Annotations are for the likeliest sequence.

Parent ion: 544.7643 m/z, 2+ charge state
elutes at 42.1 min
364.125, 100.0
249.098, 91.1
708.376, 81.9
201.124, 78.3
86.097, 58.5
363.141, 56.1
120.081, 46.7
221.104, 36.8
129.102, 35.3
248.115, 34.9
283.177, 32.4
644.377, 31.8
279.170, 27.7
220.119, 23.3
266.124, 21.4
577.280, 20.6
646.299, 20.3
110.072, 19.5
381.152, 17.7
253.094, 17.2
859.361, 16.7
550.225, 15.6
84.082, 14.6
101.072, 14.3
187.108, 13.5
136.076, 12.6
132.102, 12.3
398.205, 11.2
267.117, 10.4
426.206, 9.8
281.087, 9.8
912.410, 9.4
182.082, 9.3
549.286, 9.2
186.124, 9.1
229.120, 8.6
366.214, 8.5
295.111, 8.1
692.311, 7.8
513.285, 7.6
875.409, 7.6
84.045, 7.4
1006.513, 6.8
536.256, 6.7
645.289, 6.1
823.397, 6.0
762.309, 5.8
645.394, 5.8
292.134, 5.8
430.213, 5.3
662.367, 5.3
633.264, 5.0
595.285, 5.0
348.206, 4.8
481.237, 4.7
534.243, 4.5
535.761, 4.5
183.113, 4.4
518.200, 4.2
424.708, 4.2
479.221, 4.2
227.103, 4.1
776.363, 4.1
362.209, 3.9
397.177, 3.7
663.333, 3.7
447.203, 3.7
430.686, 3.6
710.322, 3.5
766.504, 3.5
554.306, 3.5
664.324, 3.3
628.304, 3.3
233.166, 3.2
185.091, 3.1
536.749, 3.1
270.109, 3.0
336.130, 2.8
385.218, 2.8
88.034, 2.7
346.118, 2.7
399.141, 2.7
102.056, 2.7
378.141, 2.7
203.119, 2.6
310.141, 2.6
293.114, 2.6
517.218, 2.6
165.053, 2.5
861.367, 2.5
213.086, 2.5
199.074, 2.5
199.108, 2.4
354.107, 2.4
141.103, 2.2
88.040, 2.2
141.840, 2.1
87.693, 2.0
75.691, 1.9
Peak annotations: {"y(1)": 132.102, "y(2)": 279.170, "y(3)": 426.206, "y(4)": 554.306, "y(6)": 708.376, "y(7)": 823.397, "b(2)": 266.124, "b(3)": 381.152, "b(8)++": 479.221, "y(3)-CH4SO": 362.209, "y(6)-CH4SO": 644.377, "b(2)-H2O": 248.115, "b(2)-NH3": 249.098, "b(3)-H2O": 363.141, "b(3)-NH3": 364.125, "b(5)-H2O": 517.218, "b(5)-NH3": 518.200, "b(6)-NH3": 646.299, "a(1)": 101.072, "parent-H2O++": 535.761, "parent-NH3++": 536.256, "DP-CO internal": 185.091, "GK internal": 186.124, "DP internal": 213.086, "HD internal": 253.094, "M[+15.9949]F-CO internal": 267.117, "DPG internal": 270.109, "PGK internal": 283.177, "M[+15.9949]F internal": 295.111, "DPGK internal": 398.205, "PGKM[+15.9949] internal": 430.213, "PGKM[+15.9949]F internal": 577.280, "immonium Q-NH3": 84.045, "immonium K-NH3": 84.082, "immonium L/I": 86.097, "immonium D": 88.040, "immonium H": 110.072, "immonium F": 120.081}
Leading candidate: QHDPGKM[+15.9949]FI (0.99)
Calculated mass: 1087.5121 Da | Cleavages seen: 6 of 8 | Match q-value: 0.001 | Organism: Homo sapiens | Neutral mass: 1087.514 Da | Residues the ladder does not order: Q1-H2, P4-G5

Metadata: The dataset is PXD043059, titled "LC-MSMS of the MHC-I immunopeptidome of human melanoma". Derived from Homo sapiens. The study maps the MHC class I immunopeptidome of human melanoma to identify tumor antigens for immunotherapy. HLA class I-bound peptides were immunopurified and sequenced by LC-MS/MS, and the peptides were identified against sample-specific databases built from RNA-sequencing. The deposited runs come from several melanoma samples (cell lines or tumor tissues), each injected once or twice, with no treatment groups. Sample conditions: extract: MHC class I immunoprecipitated peptides. These peptides were analyzed without prior protease digestion. Instrument: orbitrap.